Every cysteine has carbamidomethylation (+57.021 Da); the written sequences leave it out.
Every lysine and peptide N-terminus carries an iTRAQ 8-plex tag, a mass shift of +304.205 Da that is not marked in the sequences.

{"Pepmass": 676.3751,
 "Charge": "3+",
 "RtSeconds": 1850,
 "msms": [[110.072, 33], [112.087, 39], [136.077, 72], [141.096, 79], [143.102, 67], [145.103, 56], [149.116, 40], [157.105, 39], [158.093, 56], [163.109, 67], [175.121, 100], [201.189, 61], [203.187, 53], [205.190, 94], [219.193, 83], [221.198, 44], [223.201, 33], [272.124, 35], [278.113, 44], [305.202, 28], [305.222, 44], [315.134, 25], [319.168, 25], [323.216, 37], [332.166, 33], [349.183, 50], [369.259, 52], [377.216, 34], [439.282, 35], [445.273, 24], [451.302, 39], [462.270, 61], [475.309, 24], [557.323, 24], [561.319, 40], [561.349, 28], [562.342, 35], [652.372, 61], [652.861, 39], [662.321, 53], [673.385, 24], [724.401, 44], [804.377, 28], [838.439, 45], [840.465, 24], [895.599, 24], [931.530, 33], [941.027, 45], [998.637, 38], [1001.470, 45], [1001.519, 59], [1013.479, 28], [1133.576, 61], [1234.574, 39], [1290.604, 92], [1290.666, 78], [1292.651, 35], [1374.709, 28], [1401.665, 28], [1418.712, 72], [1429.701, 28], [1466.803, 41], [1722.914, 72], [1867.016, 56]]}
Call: KGTMYNYVISSR (firm)
Precursor mass error: -4.7 ppm
Intensity explained: 29%
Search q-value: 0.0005
Order not fixed by the main ion series: G2-T3
Labelled peaks: y(1) at 175.12, y(3) at 349.18, y(4) at 462.27, y(5) at 561.35, y(6) at 724.40, y(7) at 838.44, y(8) at 1001.52, y(11) at 1290.60, b(1)++ at 369.26, b(3) at 895.60, b(6)++ at 652.37, b(7) at 1466.80, y(1)-NH3 at 158.09, b(3)-H2O++ at 439.28, immonium R-NH3 at 112.09, immonium Y at 136.08

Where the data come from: Taxon: Felis catus. Sample details: time: 7 days post-infection. enzyme=trypsin. The peptides were measured on TripleTOF 5600.